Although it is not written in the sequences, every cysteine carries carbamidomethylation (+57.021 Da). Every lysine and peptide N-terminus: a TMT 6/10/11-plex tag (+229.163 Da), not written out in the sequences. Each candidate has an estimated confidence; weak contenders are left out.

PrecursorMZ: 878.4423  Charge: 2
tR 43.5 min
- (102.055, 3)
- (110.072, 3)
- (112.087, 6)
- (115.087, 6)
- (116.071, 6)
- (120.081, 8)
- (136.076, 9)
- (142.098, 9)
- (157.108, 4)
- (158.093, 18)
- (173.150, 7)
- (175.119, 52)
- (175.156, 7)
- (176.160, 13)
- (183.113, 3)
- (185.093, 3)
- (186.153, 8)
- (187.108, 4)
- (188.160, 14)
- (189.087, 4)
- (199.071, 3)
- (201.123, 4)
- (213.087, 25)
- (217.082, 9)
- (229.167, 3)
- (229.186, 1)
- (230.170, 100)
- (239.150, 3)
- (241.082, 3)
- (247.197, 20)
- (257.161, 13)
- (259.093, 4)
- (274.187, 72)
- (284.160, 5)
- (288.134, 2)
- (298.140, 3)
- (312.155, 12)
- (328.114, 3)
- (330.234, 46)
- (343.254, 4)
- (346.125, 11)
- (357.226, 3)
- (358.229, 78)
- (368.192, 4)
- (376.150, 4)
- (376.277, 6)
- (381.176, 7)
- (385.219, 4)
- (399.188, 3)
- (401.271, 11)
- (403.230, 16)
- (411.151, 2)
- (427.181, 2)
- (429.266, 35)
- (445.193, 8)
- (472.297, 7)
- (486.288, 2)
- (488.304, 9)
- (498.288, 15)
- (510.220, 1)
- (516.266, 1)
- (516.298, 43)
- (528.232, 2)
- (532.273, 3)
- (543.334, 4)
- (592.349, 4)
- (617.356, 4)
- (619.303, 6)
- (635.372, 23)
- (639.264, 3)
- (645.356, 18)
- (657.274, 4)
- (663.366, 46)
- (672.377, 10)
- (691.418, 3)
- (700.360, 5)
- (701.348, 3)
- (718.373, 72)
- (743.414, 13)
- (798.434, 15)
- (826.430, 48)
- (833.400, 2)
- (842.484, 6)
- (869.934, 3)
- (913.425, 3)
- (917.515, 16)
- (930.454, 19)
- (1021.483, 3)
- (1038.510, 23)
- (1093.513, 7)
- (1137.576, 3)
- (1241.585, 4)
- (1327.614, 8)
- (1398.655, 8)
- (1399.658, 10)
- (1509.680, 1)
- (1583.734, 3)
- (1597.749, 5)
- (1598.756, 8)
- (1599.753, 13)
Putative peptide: QASFYPDVSEEVR (confident)
Molecular formula: C75[13C]4H119N18[15N]O26 | Intensity explained: 79% | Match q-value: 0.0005 | Protein match: Talin-2 (Tln2, Q71LX4)
Ion assignments: 230.170 (whole tag); 358.229 (b1); 718.373 (y6); 274.187 (y2); 175.119 (y1); 826.430 (b5); 663.366 (b4); 330.234 (a1); 516.298 (b3); 429.266 (b2); 213.087 (internal-PD); 1038.510 (b7); 635.372 (a4); 930.454 (y8); 645.356 (b4-18); 158.093 (y1-17); 403.230 (y3); 798.434 (a5); 498.288 (b3-18); 257.161 (y2-17); 312.155 (internal-PDV); 401.271 (a2); 346.125 (internal-SEE); 1399.658 (y12+i); 217.082 (internal-SE); 136.076 (imm. Y); 488.304 (a3); 445.193 (internal-VSEE); 1398.655 (y12); 1327.614 (y11); 120.081 (imm. F); 1093.513 (y9); 112.087 (imm. R-17); 619.303 (y5); 700.360 (y6-18); 259.093 (internal-EE); 657.274 (internal-PDVSEE); 189.087 (internal-SE-28); 187.108 (internal-VS); 385.219 (y3-18); 157.108 (y1-18); 376.150 (internal-YPD); 532.273 (y4); 328.114 (internal-SEE-18); 701.348 (y6-17); 1137.576 (b8); 185.093 (internal-PD-28); 869.934 (precursor-17^2); 1021.483 (b7-17); 199.071 (internal-SE-18); 102.055 (imm. E); 399.188 (internal-PDVS); 913.425 (y8-17); 241.082 (internal-EE-18); 833.400 (y7); 528.232 (internal-PDVSE)

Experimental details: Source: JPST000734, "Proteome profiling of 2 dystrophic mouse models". The analysed material came from Mus musculus. Recorded for this sample: strain: C57BL/6 background; material: tibialis anterior muscle; health: mixed: healthy and Duchenne muscular dystrophy models; time: 80 weeks of age; multiplexed genotypes: wild type, mdx, mdx52 (3 mice each); fraction: IEF fraction 24. Proteolysis: trypsin. The fragmentation method was HCD, and the measurements were made on Q Exactive.